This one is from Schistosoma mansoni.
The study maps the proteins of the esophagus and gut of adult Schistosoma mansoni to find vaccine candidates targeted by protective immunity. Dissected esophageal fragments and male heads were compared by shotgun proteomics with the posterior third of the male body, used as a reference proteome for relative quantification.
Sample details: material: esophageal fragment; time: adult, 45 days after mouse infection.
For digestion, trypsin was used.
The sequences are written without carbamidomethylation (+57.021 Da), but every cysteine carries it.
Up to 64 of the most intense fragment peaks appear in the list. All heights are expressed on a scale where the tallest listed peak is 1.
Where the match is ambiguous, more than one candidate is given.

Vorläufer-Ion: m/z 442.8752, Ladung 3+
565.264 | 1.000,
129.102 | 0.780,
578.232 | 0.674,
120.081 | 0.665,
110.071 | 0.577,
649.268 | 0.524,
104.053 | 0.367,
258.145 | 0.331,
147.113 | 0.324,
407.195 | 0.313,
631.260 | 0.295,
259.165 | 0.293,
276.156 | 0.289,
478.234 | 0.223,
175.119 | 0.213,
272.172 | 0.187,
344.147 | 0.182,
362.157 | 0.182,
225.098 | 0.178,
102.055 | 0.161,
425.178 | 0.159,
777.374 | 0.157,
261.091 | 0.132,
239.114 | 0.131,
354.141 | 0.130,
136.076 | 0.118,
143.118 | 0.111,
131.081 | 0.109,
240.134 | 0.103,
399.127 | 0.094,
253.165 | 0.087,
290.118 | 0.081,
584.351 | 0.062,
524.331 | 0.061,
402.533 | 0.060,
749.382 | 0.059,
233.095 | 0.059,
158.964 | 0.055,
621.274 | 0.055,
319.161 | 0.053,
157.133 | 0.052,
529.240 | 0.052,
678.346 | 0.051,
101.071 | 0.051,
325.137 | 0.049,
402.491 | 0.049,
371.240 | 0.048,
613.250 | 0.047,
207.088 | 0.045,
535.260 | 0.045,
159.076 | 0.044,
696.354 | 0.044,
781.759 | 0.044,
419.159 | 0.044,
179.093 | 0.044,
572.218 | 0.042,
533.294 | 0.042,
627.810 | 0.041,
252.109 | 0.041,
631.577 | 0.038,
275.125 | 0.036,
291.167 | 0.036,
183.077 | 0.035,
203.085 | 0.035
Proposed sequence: SHHTDAISAMEK
Confidence in the match: very high, 99%
PTMs: none
Matched intensity: 71%
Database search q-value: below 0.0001
Neutral mass: 1325.604 Da
Assigned peaks:
565.264 | 1.000 "y5",
129.102 | 0.780 "y1-H2O",
578.232 | 0.674 "b5",
120.081 | 0.665 "unknown",
110.071 | 0.577 "imm H",
649.268 | 0.524 "b6",
104.053 | 0.367 "imm M",
258.145 | 0.331 "y2-H2O",
147.113 | 0.324 "y1",
407.195 | 0.313 "y3",
631.260 | 0.295 "b6-H2O",
259.165 | 0.293 "unknown",
276.156 | 0.289 "y2",
478.234 | 0.223 "y4",
175.119 | 0.213 "unknown",
272.172 | 0.187 "unknown",
344.147 | 0.182 "b3-H2O",
362.157 | 0.182 "b3",
225.098 | 0.178 "b2",
102.055 | 0.161 "imm E",
425.178 | 0.159 "internal-HTDA",
777.374 | 0.157 "unknown",
261.091 | 0.132 "internal-ME",
239.114 | 0.131 "internal-HT",
354.141 | 0.130 "internal-HTD",
136.076 | 0.118 "unknown",
143.118 | 0.111 "unknown",
131.081 | 0.109 "internal-SA-CO",
240.134 | 0.103 "unknown",
399.127 | 0.094 "unknown",
253.165 | 0.087 "unknown",
290.118 | 0.081 "internal-SAM",
584.351 | 0.062 "unknown",
524.331 | 0.061 "unknown",
402.533 | 0.060 "unknown",
749.382 | 0.059 "y7",
233.095 | 0.059 "internal-ME-CO",
158.964 | 0.055 "unknown",
621.274 | 0.055 "a6",
319.161 | 0.053 "unknown",
157.133 | 0.052 "unknown",
529.240 | 0.052 "unknown",
678.346 | 0.051 "y6",
101.071 | 0.051 "unknown",
325.137 | 0.049 "b6²⁺",
402.491 | 0.049 "unknown",
371.240 | 0.048 "unknown",
613.250 | 0.047 "unknown",
207.088 | 0.045 "b2-H2O",
535.260 | 0.045 "unknown",
159.076 | 0.044 "internal-SA",
696.354 | 0.044 "unknown",
781.759 | 0.044 "unknown",
419.159 | 0.044 "internal-SAME",
179.093 | 0.044 "unknown",
572.218 | 0.042 "unknown",
533.294 | 0.042 "unknown",
627.810 | 0.041 "unknown",
252.109 | 0.041 "unknown",
631.577 | 0.038 "unknown",
275.125 | 0.036 "internal-HH",
291.167 | 0.036 "unknown",
183.077 | 0.035 "unknown",
203.085 | 0.035 "internal-AM"